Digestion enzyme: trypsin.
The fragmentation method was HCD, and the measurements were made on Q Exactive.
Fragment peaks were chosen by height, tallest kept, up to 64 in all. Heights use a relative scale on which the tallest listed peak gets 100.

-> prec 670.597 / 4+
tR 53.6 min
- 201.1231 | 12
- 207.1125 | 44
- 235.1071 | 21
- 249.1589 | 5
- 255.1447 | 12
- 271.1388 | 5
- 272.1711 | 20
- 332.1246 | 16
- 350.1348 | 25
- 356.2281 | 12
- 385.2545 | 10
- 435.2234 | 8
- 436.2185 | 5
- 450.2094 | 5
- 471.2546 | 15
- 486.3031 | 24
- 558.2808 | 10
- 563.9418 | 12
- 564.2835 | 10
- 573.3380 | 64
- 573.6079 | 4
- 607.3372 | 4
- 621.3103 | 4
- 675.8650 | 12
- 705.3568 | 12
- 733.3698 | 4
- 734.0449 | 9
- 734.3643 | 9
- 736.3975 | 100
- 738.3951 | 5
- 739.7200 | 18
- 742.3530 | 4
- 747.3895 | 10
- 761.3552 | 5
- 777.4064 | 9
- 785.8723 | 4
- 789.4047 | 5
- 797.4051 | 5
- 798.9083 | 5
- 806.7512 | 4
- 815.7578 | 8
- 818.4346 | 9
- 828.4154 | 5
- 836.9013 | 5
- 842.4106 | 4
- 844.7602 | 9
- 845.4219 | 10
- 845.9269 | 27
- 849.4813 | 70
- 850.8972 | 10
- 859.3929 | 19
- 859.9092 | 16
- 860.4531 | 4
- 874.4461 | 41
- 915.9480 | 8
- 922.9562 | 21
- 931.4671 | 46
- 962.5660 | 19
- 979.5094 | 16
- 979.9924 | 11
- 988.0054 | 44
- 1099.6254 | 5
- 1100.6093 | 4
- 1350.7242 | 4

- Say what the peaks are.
  272.1711 y2 +PR, 385.2545 y3 +I, 486.3031 y4 +T, 573.3380 y5 +S, 736.3975 y6 +Y, 849.4813 y7 +L, 962.5660 y8 +L, 1099.6254 y9 +H, 607.3372 y10^2+ +N, 1350.7242 y11 +H, 675.8650 y11^2+, 733.3698 y12^2+ +D, 797.4051 y13^2+ +Q, 845.9269 y14^2+ +P, 564.2835 y14^3+, 874.4461 y15^2+ +G, 931.4671 y16^2+ +N, 621.3103 y16^3+, 988.0054 y17^2+ +L, 739.7200 y18^3+ +K(gg), 777.4064 y19^3+ +L, 815.7578 y20^3+ +D, 844.7602 y21^3+ +S, 235.1071 b2 +FS, 350.1348 b3 +D, 705.3568 b5 +LK(gg), 818.4346 b6 +L, 859.3929 b14^2+, 915.9480 b15^2+ +L, 255.1447 y2-17, 922.9562 y16-17^2+, 332.1246 b3-18, 850.8972 b14-17^2+, 207.1125 a2, 356.2281 internal LK(gg), 471.2546 internal DLK(gg)

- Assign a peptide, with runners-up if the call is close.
  FSDLK(gg)LNGPQDHNHLLYSTIPR
Estimated confidence: very strong

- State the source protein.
  Catenin delta-1 (Ctnnd1, P30999), residues 80 to 101; it is shared, with other genes numbering 1.

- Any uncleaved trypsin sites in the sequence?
  Missed sites: 0.

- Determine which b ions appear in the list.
  b2, b3, b5, b6, b14 and b15.

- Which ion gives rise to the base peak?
  m/z 736.3975: y6, the last 6 residues (YSTIPR), charge 1+.